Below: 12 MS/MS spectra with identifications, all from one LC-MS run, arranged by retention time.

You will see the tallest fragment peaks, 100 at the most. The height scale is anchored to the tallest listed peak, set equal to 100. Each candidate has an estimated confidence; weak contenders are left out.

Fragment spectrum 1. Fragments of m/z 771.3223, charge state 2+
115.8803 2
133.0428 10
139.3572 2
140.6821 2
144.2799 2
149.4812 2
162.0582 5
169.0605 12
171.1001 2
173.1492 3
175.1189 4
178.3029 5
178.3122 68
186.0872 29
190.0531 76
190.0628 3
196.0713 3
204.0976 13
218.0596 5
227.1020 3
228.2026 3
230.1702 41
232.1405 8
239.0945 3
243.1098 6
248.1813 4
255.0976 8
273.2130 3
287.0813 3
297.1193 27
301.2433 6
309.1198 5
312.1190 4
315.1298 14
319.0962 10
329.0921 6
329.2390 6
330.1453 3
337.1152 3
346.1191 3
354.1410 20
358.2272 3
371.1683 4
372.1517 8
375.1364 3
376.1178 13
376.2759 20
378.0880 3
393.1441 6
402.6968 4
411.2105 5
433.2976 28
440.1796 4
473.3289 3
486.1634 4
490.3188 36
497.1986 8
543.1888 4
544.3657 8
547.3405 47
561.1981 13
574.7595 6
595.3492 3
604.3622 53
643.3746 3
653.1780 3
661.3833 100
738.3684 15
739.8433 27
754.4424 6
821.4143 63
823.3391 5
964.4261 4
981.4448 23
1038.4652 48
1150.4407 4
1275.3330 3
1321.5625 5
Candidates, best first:
1) [Acetyl]-M[Oxidation]EGQGC[Carbamidomethyl]C[Carbamidomethyl]GGGGGK[TMT6plex] - very strong
Assignments:
* 133.04 = imm. C(cam)
* 162.06 = a1+
* 186.09 = internal GQ
* 190.05 = b1+
* 190.06 = internal GC[Carbamidomethyl]-CO
* 218.06 = internal GC[Carbamidomethyl]
* 230.17 = whole tag
* 243.11 = internal GQG
* 255.10 = b2-CH4SO+
* 297.12 = internal EGQ-H2O
* 312.12 = b3-CH4SO+
* 315.13 = internal EGQ
* 319.10 = b2+
* 346.12 = internal QGC[Carbamidomethyl]
* 372.15 = internal EGQG
* 376.12 = b3+
* 376.28 = y1+
* 378.09 = internal GC[Carbamidomethyl]C[Carbamidomethyl]
* 402.70 = y7-NH3++
* 411.21 = y7++
* 433.30 = y2+
* 440.18 = b4-CH4SO+
* 486.16 = b4-H2O+
* 490.32 = y3+
* 497.20 = b5-CH4SO+
* 543.19 = b5-H2O+
* 547.34 = y4+
* 561.20 = b5+
* 604.36 = y5+
* 661.38 = y6+
* 821.41 = y7+
* 964.43 = y8-NH3+
* 981.44 = y8+
* 1038.47 = y9+

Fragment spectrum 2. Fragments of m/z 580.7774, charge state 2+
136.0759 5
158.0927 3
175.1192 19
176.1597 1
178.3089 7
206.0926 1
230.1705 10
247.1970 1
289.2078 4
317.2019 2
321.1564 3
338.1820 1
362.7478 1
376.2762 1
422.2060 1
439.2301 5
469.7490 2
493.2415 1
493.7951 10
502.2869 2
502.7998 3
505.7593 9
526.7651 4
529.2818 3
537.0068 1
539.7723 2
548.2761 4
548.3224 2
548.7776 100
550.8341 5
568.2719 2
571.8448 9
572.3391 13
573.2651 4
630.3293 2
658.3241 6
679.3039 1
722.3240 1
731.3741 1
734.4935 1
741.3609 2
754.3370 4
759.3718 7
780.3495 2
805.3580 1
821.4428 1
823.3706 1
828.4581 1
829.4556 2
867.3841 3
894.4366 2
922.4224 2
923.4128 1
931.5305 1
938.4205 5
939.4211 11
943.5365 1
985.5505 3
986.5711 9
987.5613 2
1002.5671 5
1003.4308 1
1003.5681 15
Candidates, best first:
1) [TMT6plex]-SM[Oxidation]EETYR - very strong
Assignments:
* 136.08 = imm. Y
* 158.09 = y1-NH3+
* 175.12 = y1+
* 230.17 = whole tag
* 289.21 = a1+
* 317.20 = b1+
* 321.16 = y2-NH3+
* 338.18 = y2+
* 422.21 = y3-NH3+
* 439.23 = y3+
* 529.28 = b3-CH4SO+
* 548.78 = p-CH4SO++
* 568.27 = y4+
* 658.32 = b4-CH4SO+
* 679.30 = y5-H2O+
* 722.32 = b4+
* 759.37 = b5-CH4SO+
* 780.35 = y6-CH4SO+
* 805.36 = b5-H2O+
* 823.37 = b5+

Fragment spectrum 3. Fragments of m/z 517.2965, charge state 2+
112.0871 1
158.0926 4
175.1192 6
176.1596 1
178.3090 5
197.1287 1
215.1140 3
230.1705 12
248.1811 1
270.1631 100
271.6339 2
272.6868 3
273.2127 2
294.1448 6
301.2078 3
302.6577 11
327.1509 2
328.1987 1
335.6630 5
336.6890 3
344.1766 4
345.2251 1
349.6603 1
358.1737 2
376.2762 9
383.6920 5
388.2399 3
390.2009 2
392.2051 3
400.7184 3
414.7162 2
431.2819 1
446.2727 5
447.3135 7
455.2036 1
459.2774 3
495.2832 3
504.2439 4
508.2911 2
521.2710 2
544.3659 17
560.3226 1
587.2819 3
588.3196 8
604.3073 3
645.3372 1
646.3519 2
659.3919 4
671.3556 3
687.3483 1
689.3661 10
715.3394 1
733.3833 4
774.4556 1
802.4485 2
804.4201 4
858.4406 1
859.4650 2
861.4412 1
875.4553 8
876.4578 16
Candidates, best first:
1) [TMT6plex]-ASAETLGR - very strong
Assignments:
* 112.09 = imm. R-NH3
* 158.09 = y1-NH3+
* 175.12 = y1+
* 215.11 = y2-NH3+
* 230.17 = whole tag
* 273.21 = a1+
* 301.21 = b1+
* 328.20 = y3-NH3+
* 345.23 = y3+
* 388.24 = b2+
* 431.28 = a3+
* 446.27 = y4+
* 459.28 = b3+
* 508.29 = p-H2O++
* 560.32 = a4+
* 588.32 = b4+
* 646.35 = y6+
* 671.36 = b5-H2O+
* 689.37 = b5+
* 733.38 = y7+
* 774.46 = a6+
* 802.45 = b6+
* 859.47 = b7+

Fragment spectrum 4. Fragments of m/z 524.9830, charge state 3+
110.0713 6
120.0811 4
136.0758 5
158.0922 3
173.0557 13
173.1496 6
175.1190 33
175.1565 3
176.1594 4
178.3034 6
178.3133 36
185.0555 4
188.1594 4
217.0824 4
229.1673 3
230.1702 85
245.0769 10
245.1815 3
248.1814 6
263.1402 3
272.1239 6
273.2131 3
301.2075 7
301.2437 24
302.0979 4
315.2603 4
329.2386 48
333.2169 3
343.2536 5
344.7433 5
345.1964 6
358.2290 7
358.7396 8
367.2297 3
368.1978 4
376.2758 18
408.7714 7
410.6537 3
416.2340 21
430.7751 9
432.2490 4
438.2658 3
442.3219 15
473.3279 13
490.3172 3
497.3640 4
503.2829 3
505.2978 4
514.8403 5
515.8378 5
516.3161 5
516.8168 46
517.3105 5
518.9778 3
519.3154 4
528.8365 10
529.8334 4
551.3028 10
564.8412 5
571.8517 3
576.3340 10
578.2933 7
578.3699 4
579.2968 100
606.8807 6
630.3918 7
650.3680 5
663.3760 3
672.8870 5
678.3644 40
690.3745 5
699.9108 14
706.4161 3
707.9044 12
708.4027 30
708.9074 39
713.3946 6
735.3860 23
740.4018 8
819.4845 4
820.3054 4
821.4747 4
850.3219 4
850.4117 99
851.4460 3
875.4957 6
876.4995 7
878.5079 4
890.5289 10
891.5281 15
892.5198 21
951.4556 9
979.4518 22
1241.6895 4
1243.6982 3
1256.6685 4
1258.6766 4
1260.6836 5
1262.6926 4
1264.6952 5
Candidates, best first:
1) [TMT6plex]-AMAK[TMT6plex]PVVGADR - strong
Assignments:
* 158.09 = y1-NH3+
* 175.12 = y1+
* 230.17 = whole tag
* 273.21 = a1+
* 301.21 = b1+
* 430.78 = b4++
* 432.25 = b2+
* 503.28 = b3+
* 518.98 = p-H2O+++
* 519.32 = p-H2O+++ iso1
* 528.84 = b6++
* 578.37 = b7++
* 606.88 = b8++
* 699.91 = b10++
* 713.39 = y7+

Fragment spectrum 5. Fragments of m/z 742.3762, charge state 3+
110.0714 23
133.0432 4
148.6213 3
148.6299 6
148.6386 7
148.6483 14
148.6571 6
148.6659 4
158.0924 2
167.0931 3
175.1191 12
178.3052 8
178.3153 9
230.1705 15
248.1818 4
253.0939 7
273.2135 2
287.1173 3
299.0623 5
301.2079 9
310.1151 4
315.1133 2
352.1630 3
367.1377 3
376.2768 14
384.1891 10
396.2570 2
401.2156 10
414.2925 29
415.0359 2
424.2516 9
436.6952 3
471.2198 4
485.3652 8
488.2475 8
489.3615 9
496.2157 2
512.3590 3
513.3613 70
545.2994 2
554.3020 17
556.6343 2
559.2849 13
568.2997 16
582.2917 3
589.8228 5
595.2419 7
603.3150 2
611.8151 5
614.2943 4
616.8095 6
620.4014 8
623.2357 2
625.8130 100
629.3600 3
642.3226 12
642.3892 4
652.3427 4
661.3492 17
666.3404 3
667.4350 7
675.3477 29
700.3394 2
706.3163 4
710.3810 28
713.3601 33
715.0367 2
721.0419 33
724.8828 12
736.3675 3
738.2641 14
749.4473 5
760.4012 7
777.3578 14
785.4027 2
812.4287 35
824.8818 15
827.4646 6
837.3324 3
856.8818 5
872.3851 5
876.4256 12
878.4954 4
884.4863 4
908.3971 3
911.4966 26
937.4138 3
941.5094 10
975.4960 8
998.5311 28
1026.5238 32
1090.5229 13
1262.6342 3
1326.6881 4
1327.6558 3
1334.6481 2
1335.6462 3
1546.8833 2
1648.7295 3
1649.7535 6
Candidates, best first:
1) [TMT6plex]-ALVPGC[Carbamidomethyl]GGGHDVVAM[Oxidation]ASPER - very strong
Assignments:
* 110.07 = imm. H
* 133.04 = imm. C(cam)
* 158.09 = y1-NH3+
* 175.12 = y1+
* 230.17 = whole tag
* 253.09 = internal HD
* 273.21 = a1+
* 301.21 = b1+
* 310.12 = internal GHD
* 315.11 = internal PGC[Carbamidomethyl]
* 352.16 = internal HDV
* 367.14 = internal GGHD
* 384.19 = y3-NH3+
* 401.22 = y3+
* 414.29 = b2+
* 471.22 = y4-NH3+
* 485.37 = a3+
* 488.25 = y4+
* 513.36 = b3+
* 559.28 = y5+
* 568.30 = b10++
* 582.29 = y11-CH4SO++
* 614.29 = y11++
* 616.81 = b11-H2O++
* 625.81 = b11++
* 642.32 = y6-CH4SO+
* 666.34 = b12-H2O++
* 667.44 = b5+
* 675.35 = b12++
* 706.32 = y6+
* 713.36 = y7-CH4SO+
* 721.04 = p-CH4SO+++
* 724.88 = b13++
* 736.37 = p-H2O+++
* 760.40 = b14++
* 777.36 = y7+
* 812.43 = y8-CH4SO+
* 824.88 = y17-CH4SO++
* 827.46 = b6+
* 856.88 = y17++
* 876.43 = y8+
* 884.49 = b7+
* 911.50 = y9-CH4SO+
* 941.51 = b8+
* 975.50 = y9+
* 998.53 = b9+
* 1026.52 = y10-CH4SO+
* 1090.52 = y10+
* 1334.65 = y14-CH4SO+
* 1335.65 = y14-CH4SO+ iso1

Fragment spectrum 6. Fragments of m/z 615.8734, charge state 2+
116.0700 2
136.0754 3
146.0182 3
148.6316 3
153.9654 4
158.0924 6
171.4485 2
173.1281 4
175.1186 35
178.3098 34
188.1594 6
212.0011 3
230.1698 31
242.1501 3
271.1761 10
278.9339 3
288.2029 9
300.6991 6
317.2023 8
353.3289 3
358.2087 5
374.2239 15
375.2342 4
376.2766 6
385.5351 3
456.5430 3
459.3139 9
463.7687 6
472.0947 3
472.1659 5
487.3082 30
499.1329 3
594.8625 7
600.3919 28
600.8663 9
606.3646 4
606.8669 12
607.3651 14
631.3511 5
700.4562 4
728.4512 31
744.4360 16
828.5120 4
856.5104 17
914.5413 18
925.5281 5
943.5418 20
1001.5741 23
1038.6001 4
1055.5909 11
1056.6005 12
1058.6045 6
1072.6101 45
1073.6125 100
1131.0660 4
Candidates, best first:
1) [TMT6plex]-SGILQQSLR - very strong
Assignments:
* 158.09 = y1-NH3+
* 175.12 = y1+
* 230.17 = whole tag
* 242.15 = internal LQ
* 271.18 = y2-NH3+
* 288.20 = y2+
* 317.20 = b1+
* 358.21 = y3-NH3+
* 374.22 = b2+
* 375.23 = y3+
* 459.31 = a3+
* 487.31 = b3+
* 600.39 = b4+
* 606.87 = p-H2O++
* 607.37 = p-NH3++
* 631.35 = y5+
* 700.46 = a5+
* 728.45 = b5+
* 744.44 = y6+
* 828.51 = a6+
* 856.51 = b6+
* 914.54 = y8+
* 925.53 = b7-H2O+
* 943.54 = b7+

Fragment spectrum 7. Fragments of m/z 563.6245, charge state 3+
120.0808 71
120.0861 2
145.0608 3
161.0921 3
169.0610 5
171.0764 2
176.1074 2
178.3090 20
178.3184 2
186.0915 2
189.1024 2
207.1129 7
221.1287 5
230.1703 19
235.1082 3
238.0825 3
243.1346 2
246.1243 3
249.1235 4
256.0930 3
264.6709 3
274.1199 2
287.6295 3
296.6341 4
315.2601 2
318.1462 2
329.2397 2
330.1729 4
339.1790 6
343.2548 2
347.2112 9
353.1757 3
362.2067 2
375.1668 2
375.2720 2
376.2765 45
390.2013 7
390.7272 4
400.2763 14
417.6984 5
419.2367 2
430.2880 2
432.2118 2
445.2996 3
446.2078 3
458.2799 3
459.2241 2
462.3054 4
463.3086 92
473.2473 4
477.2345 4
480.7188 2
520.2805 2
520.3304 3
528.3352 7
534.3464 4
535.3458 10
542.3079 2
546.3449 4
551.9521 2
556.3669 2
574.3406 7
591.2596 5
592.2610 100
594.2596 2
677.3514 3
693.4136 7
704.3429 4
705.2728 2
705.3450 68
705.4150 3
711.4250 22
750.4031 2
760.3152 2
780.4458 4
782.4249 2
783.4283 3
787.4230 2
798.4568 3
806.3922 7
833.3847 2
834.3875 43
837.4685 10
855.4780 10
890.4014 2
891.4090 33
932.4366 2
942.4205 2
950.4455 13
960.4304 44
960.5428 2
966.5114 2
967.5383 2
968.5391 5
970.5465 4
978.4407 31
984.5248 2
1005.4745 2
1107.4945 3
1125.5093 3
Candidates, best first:
1) [TMT6plex]-C[Carbamidomethyl]SDIEGSFTSK[TMT6plex] - very strong
Assignments:
* 120.08 = imm. F
* 145.06 = internal GS
* 207.11 = internal SF-CO
* 221.13 = internal FT-CO
* 230.17 = whole tag
* 235.11 = internal SF
* 243.13 = internal IE
* 249.12 = internal FT
* 347.21 = y4-H2O++
* 362.21 = a1+
* 376.28 = y1+
* 390.20 = b1+
* 390.73 = y5-H2O++
* 419.24 = y6-H2O++
* 445.30 = y2-H2O+
* 459.22 = b2-H2O+
* 463.31 = y2+
* 477.23 = b2+
* 546.34 = y3-H2O+
* 592.26 = b3+
* 677.35 = a4+
* 693.41 = y4-H2O+
* 705.35 = b4+
* 711.43 = y4+
* 780.45 = y5-H2O+
* 798.46 = y5+
* 806.39 = a5+
* 834.39 = b5+
* 837.47 = y6-H2O+
* 855.48 = y6+
* 891.41 = b6+
* 950.45 = a7+
* 960.43 = b7-H2O+
* 966.51 = y7-H2O+
* 978.44 = b7+
* 984.52 = y7+
* 1107.49 = b8-H2O+
* 1125.51 = b8+

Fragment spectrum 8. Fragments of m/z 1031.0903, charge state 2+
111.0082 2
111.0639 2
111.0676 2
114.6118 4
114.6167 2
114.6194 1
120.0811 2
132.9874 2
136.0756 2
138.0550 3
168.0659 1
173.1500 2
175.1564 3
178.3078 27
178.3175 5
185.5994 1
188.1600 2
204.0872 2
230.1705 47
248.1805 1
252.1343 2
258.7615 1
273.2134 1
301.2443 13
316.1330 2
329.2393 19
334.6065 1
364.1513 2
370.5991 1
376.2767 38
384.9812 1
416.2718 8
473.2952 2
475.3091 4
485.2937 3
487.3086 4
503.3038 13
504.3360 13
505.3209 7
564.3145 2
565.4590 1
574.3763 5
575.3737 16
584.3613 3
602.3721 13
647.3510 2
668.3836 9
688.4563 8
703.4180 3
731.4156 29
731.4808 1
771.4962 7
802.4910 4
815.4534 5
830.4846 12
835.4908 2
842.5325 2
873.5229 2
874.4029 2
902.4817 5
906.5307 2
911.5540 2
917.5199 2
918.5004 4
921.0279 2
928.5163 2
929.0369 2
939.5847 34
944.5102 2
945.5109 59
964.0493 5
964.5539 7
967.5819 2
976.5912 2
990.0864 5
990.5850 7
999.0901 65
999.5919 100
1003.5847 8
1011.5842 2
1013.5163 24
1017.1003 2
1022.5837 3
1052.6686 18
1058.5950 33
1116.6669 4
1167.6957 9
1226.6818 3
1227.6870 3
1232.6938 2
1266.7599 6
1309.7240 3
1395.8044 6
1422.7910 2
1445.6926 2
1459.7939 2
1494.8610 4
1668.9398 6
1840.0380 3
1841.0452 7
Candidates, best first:
1) [TMT6plex]-VSSVEVDLPAM[Oxidation]LAQK[TMT6plex] - very strong
Assignments:
* 230.17 = whole tag
* 301.24 = a1+
* 316.13 = internal PAM[Oxidation]
* 329.24 = b1+
* 376.28 = y1+
* 416.27 = b2+
* 475.31 = a3+
* 485.29 = b3-H2O+
* 487.31 = y2-NH3+
* 503.30 = b3+
* 504.34 = y2+
* 574.38 = a4+
* 575.37 = y3+
* 584.36 = b4-H2O+
* 602.37 = b4+
* 688.46 = y4+
* 703.42 = a5+
* 731.42 = b5+
* 771.50 = y5-CH4SO+
* 802.49 = a6+
* 830.48 = b6+
* 835.49 = y5+
* 842.53 = y6-CH4SO+
* 906.53 = y6+
* 917.52 = a7+
* 939.58 = y7-CH4SO+
* 945.51 = b7+
* 999.09 = p-CH4SO++
* 999.59 = p-CH4SO++ iso1
* 1003.58 = y7+
* 1022.58 = p-NH3++
* 1052.67 = y8-CH4SO+
* 1058.60 = b8+
* 1116.67 = y8+
* 1167.70 = y9-CH4SO+
* 1226.68 = b10+
* 1227.69 = b10+ iso1
* 1266.76 = y10-CH4SO+
* 1309.72 = b11-CH4SO+
* 1395.80 = y11-CH4SO+
* 1459.79 = y11+
* 1668.94 = y14-CH4SO+

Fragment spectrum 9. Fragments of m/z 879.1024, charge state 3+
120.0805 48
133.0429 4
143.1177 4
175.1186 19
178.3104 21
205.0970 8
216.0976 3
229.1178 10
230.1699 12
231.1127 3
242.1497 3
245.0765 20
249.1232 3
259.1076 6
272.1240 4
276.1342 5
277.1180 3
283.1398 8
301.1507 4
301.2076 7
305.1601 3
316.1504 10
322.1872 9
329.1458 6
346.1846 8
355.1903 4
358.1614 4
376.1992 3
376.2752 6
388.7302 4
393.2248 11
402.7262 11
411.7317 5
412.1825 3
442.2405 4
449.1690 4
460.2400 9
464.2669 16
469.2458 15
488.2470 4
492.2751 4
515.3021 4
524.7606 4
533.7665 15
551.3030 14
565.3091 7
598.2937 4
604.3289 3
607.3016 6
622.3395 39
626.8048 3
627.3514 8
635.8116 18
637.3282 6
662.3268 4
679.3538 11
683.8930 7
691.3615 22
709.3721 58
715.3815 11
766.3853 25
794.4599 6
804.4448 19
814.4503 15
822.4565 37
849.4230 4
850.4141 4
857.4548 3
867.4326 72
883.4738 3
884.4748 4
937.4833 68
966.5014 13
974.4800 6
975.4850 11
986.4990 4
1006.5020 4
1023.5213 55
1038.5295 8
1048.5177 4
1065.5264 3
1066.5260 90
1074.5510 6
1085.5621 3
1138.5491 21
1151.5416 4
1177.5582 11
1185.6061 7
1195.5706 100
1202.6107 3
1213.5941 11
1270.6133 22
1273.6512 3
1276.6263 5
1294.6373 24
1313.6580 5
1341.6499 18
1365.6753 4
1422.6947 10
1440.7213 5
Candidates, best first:
1) [TMT6plex]-AYSASLDEFGAVGDGVTSNTAAFR - very strong
Assignments:
* 120.08 = imm. F
* 175.12 = y1+
* 205.10 = internal FG
* 216.10 = internal NT
* 229.12 = internal LD
* 230.17 = whole tag
* 245.08 = internal DE
* 249.12 = internal EF-CO
* 259.11 = internal EF-H2O
* 272.12 = internal VGD
* 276.13 = internal FGA
* 277.12 = internal EF
* 301.21 = b1+
* 305.16 = y2-NH3+
* 316.15 = internal SLD
* 322.19 = y2+
* 329.15 = internal VGDG
* 358.16 = internal LDE
* 376.20 = y3-NH3+
* 393.22 = y3+
* 449.17 = internal DEFG
* 464.27 = b2+
* 551.30 = b3+
* 565.31 = y5+
* 598.29 = y12++
* 604.33 = b4-H2O+
* 622.34 = b4+
* 662.33 = y6-NH3+
* 679.35 = y6+
* 691.36 = b5-H2O+
* 709.37 = b5+
* 766.39 = y7+
* 794.46 = a6+
* 804.44 = b6-H2O+
* 822.46 = b6+
* 849.42 = y8-H2O+
* 867.43 = y8+
* 937.48 = b7+
* 966.50 = y9+
* 1006.50 = y10-NH3+
* 1023.52 = y10+
* 1038.53 = a8+
* 1048.52 = b8-H2O+
* 1066.53 = b8+
* 1138.55 = y11+
* 1177.56 = y12-H2O+
* 1185.61 = a9+
* 1195.57 = y12+
* 1213.59 = b9+
* 1270.61 = b10+
* 1276.63 = y13-H2O+
* 1294.64 = y13+
* 1313.66 = a11+
* 1341.65 = b11+
* 1365.68 = y14+
* 1422.69 = y15+
* 1440.72 = b12+

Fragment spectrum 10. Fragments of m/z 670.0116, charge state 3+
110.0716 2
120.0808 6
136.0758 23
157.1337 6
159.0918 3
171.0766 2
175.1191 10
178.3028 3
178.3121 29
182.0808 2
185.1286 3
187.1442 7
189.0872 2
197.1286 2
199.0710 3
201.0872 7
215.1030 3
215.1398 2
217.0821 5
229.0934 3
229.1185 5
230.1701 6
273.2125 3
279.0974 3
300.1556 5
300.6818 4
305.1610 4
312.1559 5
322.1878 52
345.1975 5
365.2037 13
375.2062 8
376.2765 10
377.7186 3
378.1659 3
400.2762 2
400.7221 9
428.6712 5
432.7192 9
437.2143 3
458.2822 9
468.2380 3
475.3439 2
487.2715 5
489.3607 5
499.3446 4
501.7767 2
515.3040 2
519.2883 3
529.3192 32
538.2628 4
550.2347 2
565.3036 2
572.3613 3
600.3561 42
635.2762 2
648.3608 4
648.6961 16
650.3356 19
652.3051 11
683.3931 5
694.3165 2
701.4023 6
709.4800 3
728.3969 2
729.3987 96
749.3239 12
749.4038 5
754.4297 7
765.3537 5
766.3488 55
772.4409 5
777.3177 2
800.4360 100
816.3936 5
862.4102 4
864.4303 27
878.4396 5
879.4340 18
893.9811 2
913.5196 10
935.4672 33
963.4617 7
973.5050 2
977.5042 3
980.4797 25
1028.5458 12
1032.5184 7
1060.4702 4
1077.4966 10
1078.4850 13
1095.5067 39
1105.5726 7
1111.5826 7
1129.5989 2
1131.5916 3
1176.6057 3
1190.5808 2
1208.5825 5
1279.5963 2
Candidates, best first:
1) [TMT6plex]-DLAAEAIDTLNNTDFR - very strong
Assignments:
* 120.08 = imm. F
* 157.13 = internal LA-CO
* 175.12 = y1+
* 185.13 = internal LA
* 187.14 = internal TL-CO
* 189.09 = internal DT-CO
* 197.13 = internal TL-H2O
* 199.07 = internal DT-H2O
* 201.09 = internal AE
* 215.14 = internal TL
* 217.08 = internal DT
* 229.09 = internal NN
* 229.12 = internal ID
* 230.17 = whole tag
* 300.16 = internal AID
* 305.16 = y2-NH3+
* 322.19 = y2+
* 345.20 = b1+
* 437.21 = y3+
* 458.28 = b2+
* 529.32 = b3+
* 538.26 = y4+
* 572.36 = a4+
* 600.36 = b4+
* 635.28 = y5-NH3+
* 652.31 = y5+
* 701.40 = a5+
* 729.40 = b5+
* 749.32 = y6-NH3+
* 766.35 = y6+
* 772.44 = a6+
* 800.44 = b6+
* 862.41 = y7-NH3+
* 879.43 = y7+
* 913.52 = b7+
* 963.46 = y8-NH3+
* 980.48 = y8+
* 1028.55 = b8+
* 1077.50 = y9-H2O+
* 1078.49 = y9-NH3+
* 1095.51 = y9+
* 1111.58 = b9-H2O+
* 1129.60 = b9+
* 1190.58 = y10-H2O+
* 1208.58 = y10+
Apparently also in the isolation window: [TMT6plex]-IDGPAAYDVLANFEER (3+), giving b3+ 515.30, b5+ 683.39, y5+ 694.32, b6+ 754.43, y6+ 765.35, y7+ 878.44, y8+ 977.50, b8+ 1032.52, b9+ 1131.59

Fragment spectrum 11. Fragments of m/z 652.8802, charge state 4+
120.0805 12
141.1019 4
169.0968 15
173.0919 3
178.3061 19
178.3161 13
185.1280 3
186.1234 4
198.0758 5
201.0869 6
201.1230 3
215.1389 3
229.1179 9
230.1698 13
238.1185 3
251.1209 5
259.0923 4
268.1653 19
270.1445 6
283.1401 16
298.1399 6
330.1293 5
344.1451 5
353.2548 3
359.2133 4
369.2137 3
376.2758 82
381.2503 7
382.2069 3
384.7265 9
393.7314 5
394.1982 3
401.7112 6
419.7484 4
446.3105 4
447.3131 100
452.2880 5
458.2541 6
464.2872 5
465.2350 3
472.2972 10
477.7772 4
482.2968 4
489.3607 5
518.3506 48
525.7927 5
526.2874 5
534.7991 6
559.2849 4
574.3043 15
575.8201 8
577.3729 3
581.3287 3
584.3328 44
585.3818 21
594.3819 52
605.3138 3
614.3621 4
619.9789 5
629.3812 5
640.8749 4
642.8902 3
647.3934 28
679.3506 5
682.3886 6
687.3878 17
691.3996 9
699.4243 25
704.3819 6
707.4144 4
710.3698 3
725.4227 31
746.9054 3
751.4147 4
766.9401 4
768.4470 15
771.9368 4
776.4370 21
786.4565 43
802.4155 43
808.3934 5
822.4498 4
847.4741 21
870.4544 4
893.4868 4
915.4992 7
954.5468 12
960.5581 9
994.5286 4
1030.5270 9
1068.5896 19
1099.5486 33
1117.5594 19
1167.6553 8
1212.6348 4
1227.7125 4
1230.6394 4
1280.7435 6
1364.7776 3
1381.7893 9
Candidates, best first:
1) [TMT6plex]-ELINSPANVLTPAVLAEEAAK[TMT6plex] - very strong
Assignments:
* 141.10 = internal PA-CO
* 169.10 = internal PA
* 173.09 = internal AE-CO
* 185.13 = internal LA
* 201.09 = internal AE
* 215.14 = internal LT
* 230.17 = whole tag
* 259.09 = internal EE
* 268.17 = internal PAV
* 270.14 = internal TPA
* 283.14 = internal PAN
* 330.13 = internal AEE
* 359.21 = b1+
* 369.21 = internal TPAV
* 376.28 = y1+
* 381.25 = internal PAVL
* 382.21 = internal PANV
* 447.31 = y2+
* 452.29 = internal PAVLA
* 472.30 = b2+
* 518.35 = y3+
* 581.33 = internal PAVLAE
* 585.38 = b3+
* 614.36 = y10++
* 629.38 = y4-H2O+
* 647.39 = y4+
* 699.42 = b4+
* 768.45 = b5-H2O+
* 776.44 = y5+
* 786.46 = b5+
* 847.47 = y6+
* 954.55 = b7+
* 960.56 = y7+
* 1068.59 = b8+
* 1167.66 = b9+
* 1227.71 = y10+
* 1280.74 = b10+
* 1381.79 = b11+
Apparently also in the isolation window: [TMT6plex]-NTEIDLDSLMFAK[TMT6plex] (3+), giving b3+ 574.30, y3+ 594.38, b4+ 687.39, y4+ 725.42, b5+ 802.42, b6+ 915.50, b7+ 1030.53, b8+ 1117.56, b9+ 1230.64

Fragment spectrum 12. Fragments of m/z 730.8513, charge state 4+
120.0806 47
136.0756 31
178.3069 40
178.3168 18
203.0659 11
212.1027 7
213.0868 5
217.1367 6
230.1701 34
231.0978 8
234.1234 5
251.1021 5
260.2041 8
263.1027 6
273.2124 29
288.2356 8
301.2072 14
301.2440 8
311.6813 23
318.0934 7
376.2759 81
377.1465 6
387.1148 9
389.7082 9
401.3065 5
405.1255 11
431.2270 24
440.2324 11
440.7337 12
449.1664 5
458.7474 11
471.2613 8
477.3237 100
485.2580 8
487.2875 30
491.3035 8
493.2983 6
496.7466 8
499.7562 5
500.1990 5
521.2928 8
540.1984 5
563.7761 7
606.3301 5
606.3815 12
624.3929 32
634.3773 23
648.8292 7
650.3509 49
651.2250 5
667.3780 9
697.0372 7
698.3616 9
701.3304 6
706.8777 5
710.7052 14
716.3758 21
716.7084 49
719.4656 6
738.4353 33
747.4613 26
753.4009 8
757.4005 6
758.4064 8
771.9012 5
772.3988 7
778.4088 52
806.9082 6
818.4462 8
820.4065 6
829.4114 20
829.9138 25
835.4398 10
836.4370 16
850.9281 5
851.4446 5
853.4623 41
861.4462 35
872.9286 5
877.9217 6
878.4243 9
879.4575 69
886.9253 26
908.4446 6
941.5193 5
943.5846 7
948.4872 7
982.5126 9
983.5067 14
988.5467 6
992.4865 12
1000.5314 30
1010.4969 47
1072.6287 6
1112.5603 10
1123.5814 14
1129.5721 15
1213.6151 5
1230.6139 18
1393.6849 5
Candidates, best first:
1) [TMT6plex]-AWYQTMISDSDYTEFDNFTK[TMT6plex] - very strong
Assignments:
* 120.08 = imm. F
* 136.08 = imm. Y
* 203.07 = internal SD
* 213.09 = internal TE-H2O
* 230.17 = whole tag
* 231.10 = internal TE
* 263.10 = internal FD
* 273.21 = a1+
* 301.21 = b1+
* 318.09 = internal DSD
* 376.28 = y1+
* 377.15 = internal FDN
* 405.13 = internal SDSD
* 477.32 = y2+
* 487.29 = b2+
* 606.38 = y3-H2O+
* 624.39 = y3+
* 650.35 = b3+
* 738.44 = y4+
* 778.41 = b4+
* 836.44 = y5-NH3+
* 853.46 = y5+
* 861.45 = b5-H2O+
* 879.46 = b5+
* 982.51 = y6-H2O+
* 983.51 = y6-NH3+
* 992.49 = b6-H2O+
* 1000.53 = y6+
* 1010.50 = b6+
* 1123.58 = b7+
* 1129.57 = y7+
* 1230.61 = y8+
* 1393.68 = y9+

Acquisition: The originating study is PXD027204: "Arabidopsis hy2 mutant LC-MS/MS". Biological source: Arabidopsis thaliana. The study asks how the phytochromobilin synthase gene HY2 takes part in the salt stress response of Arabidopsis. Seedlings of wild type (Col-4) and the hy2 mutant were treated with 200 mM NaCl or water (mock) for 5 h. Proteins were compared by TMT6-labelled quantitative proteomics with peptide pre-fractionation. The sample: strain: Col-4; material: seedlings; genotype: wild type; medium: half-strength Murashige and Skoog, 1% sucrose, agar; fraction: 5. For digestion, trypsin was used. Note that the data were acquired on Orbitrap Fusion Lumos with HCD fragmentation.